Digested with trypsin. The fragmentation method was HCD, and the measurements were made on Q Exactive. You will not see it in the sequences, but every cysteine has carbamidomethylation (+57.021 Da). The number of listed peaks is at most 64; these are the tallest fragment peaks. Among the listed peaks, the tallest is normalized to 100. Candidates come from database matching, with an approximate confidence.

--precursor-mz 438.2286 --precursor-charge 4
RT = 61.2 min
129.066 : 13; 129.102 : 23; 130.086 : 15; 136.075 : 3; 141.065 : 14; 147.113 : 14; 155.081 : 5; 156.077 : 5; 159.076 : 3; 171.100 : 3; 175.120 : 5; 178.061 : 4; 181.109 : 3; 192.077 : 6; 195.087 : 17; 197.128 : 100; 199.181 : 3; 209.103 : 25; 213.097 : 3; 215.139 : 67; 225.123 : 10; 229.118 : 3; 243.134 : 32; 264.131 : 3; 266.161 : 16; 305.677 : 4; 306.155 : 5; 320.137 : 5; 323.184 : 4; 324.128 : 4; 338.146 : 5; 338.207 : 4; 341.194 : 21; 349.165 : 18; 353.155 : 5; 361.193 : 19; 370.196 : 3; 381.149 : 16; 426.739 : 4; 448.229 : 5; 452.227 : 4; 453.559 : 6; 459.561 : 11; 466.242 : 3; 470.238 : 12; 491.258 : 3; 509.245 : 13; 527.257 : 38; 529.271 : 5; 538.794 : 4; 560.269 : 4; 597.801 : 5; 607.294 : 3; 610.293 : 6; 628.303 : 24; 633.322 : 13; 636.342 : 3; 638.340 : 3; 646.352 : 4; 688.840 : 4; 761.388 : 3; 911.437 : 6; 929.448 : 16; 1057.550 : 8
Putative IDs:
- EILEAHKGPFTGEGHK | confident
PTMs: none | Elemental formula: C78H120N22O24 | Precursor mass error: +0.4 ppm | Explained intensity: 65% | Bond coverage: 10 of 15 | Neutral mass: 1748.885 Da | Order not fixed by the main ion series: E1-I2, L3-E4, G8-F10, G14-H15
Matched peaks: 129.102 (y1-18), 130.086 (y1-17), 141.065 (int(TG-18)), 147.113 (y1), 155.081 (int(GP)), 159.076 (int(TG)), 171.100 (y3^2), 181.109 (int(AH-28)), 195.087 (int(GH)), 209.103 (int(AH)), 215.139 (a2), 225.123 (b2-18), 243.134 (b2), 264.131 (y5^2), 266.161 (y2-18), 320.137 (int(EAH-18)), 323.184 (y3-18), 324.128 (int(EGH)), 338.146 (int(EAH)), 338.207 (b3-18), 341.194 (y3), 381.149 (int(GEGH)), 452.227 (y4-18), 466.242 (int(EAHK)), 470.238 (y4), 509.245 (y5-18), 527.257 (y5), 529.271 (y10^2), 597.801 (y11^2), 610.293 (y6-18), 628.303 (y6), 633.322 (y12^2), 688.840 (y13-18^2), 911.437 (y9-18), 929.448 (y9), 1057.550 (y10)